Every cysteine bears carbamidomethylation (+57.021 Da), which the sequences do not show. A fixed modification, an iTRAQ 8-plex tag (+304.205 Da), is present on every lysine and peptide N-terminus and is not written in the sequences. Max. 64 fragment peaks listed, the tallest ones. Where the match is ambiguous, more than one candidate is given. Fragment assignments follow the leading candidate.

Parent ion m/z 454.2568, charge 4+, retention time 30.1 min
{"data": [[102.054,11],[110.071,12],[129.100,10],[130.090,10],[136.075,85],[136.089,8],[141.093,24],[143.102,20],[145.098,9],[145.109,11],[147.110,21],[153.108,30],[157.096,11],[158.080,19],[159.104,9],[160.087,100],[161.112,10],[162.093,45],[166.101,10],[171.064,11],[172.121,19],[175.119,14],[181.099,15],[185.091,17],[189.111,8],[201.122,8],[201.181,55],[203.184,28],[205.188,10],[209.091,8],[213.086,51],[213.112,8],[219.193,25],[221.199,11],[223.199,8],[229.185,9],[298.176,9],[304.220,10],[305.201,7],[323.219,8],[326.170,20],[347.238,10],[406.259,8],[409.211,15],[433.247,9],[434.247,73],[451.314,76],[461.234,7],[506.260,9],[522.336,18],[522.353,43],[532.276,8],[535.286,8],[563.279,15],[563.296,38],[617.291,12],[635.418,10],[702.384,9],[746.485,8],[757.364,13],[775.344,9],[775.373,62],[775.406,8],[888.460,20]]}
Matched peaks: 451.314 is y1 +K; 522.353 is y2 +A; 434.247 is b1 +E; 563.296 is b2 +E; 775.373 is b4 +PD; 888.460 is b5 +I; 757.364 is b4-H2O; 406.259 is a1; 326.170 is PDI internal; 617.291 is PDIYQ internal; 102.054 is immonium E; 136.075 is immonium Y
Peptide: EEPDIYQIAK
Confidence: 99%
Modifications: only the fixed ones
Molecular formula: C68[13C]14H132N18[15N]2O25
Mass error: -5.6 ppm
Matched intensity: 35%
Bonds covered: 6 of 9
Taxon: Mus musculus
Residues whose order the peaks leave open: P3-D4, Y6-I8

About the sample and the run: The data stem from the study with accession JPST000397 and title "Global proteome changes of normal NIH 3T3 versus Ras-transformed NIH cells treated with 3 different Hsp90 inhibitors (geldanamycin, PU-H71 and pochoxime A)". Sample species: Mus musculus. Experimental condition: material: cultured fibroblast cells; time: 24 h treatment; medium: DMEM with 10% fetal bovine serum; mixed in run: normal NIH-3T3 and Ras-transformed NIH-3T3 cells treated with vehicle (DMSO), geldanamycin, PU-H71 or pochoxime A. The sample was digested using trypsin. MS used: TripleTOF 5600.